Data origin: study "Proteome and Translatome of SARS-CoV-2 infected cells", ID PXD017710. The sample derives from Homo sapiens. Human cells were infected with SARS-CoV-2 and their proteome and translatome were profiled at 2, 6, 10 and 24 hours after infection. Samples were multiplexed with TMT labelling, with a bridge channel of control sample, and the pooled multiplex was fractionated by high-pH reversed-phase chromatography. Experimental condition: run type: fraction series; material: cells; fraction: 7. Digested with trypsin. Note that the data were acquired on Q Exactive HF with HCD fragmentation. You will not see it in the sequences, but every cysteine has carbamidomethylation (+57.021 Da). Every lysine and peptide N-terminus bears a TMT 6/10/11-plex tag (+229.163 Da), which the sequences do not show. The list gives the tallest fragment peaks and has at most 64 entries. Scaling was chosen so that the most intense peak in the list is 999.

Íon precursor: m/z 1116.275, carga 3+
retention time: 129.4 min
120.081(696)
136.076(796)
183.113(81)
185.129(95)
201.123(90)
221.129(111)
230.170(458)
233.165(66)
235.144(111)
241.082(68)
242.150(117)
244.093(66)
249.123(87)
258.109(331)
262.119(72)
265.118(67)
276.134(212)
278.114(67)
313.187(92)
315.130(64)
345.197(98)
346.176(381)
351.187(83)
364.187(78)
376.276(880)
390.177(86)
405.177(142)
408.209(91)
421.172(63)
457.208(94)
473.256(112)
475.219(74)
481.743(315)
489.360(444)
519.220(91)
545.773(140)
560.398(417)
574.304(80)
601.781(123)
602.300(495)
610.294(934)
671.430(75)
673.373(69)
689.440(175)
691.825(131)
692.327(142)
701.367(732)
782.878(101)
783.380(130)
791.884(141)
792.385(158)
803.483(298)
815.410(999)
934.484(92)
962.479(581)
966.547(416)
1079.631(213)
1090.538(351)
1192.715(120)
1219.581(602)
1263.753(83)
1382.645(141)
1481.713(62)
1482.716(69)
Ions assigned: 120.081 [Imm-F] | 136.076 [Imm-Y] | 183.113 [int(VT-18)] | 185.129 [int(AL)] | 201.123 [int(VT)] | 221.129 [int(TF-28)] | 230.170 [tag ion] | 242.150 [int(LGA)] | 244.093 [int(NE)] | 249.123 [int(TF)] | 258.109 [int(QE)] | 262.119 [int(NF)] | 276.134 [int(FQ)] | 278.114 [int(YN)] | 313.187 [int(GALA)] | 315.130 [int(NEA)] | 345.197 [b1] | 346.176 [int(YVT-18)] | 364.187 [int(YVT)] | 376.276 [y1] | 390.177 [int(NFQ)] | 405.177 [int(FQE)] | 421.172 [int(QEY)] | 473.256 [b2] | 489.360 [y2] | 519.220 [int(NFQE)] | 560.398 [y3] | 574.304 [a3] | 602.300 [b3] | 671.430 [y4-18] | 673.373 [a4] | 689.440 [y4] | 701.367 [b4] | 803.483 [y5] | 815.410 [b5] | 934.484 [a6] | 962.479 [b6] | 966.547 [y6] | 1079.631 [y7] | 1090.538 [b7] | 1192.715 [y8] | 1219.581 [b8] | 1263.753 [y9] | 1382.645 [b9] | 1481.713 [b10] | 1482.716 [b10 iso1]
Peptide matches: {"DQEVNFQEYVTFLGALALIYNEALK": "secure, 99%"}
Modified residues: only the fixed ones; Cleavages seen: 19 of 24; Source protein: Protein S100-A6 (S100A6, P06703); Position in protein: 65-89; Taxon: Homo sapiens